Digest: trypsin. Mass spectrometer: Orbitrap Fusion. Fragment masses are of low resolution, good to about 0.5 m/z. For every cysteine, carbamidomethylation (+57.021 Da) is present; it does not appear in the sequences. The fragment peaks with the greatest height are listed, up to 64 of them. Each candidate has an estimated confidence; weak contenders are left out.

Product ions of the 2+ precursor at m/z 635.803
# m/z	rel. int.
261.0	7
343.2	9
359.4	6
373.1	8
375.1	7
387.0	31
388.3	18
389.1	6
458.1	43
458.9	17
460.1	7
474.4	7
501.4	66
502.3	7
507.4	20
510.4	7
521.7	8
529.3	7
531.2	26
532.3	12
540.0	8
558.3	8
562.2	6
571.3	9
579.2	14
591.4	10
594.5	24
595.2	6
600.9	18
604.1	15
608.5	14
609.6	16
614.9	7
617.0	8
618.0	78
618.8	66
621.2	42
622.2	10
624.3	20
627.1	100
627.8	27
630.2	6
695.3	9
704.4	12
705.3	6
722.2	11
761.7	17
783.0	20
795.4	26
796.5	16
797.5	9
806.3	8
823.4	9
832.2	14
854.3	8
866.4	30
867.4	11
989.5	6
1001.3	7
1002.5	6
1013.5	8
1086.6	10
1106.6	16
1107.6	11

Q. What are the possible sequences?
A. EQM[Oxidation]AYTGDVIK, high

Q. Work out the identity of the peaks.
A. 359.4 is y3 | 387.0 is b3-H2O | 458.1 is b4-H2O | 458.9 is b4-H2O isotope | 474.4 is y4 | 507.4 is y9++ | 531.2 is y5 | 532.3 is y5 isotope | 571.3 is y10++ | 621.2 is b5-H2O | 627.1 is precursor-H2O++ | 722.2 is b6-H2O | 795.4 is y7 | 796.5 is y7 isotope | 866.4 is y8 | 867.4 is y8 isotope | 1013.5 is y9 | 1106.6 is b10-H2O | 1107.6 is b10-H2O isotope

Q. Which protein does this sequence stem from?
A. Alpha-MPP (KP509_14G086800, A0A8T2TBP3), residues 160 to 170.

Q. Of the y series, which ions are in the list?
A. y3, y4, y5, y7, y8, y9 and y10.

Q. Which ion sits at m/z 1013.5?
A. m/z 1013.5 is labelled y9, which refers to the last 9 residues (MAYTGDVIK), charge 1+.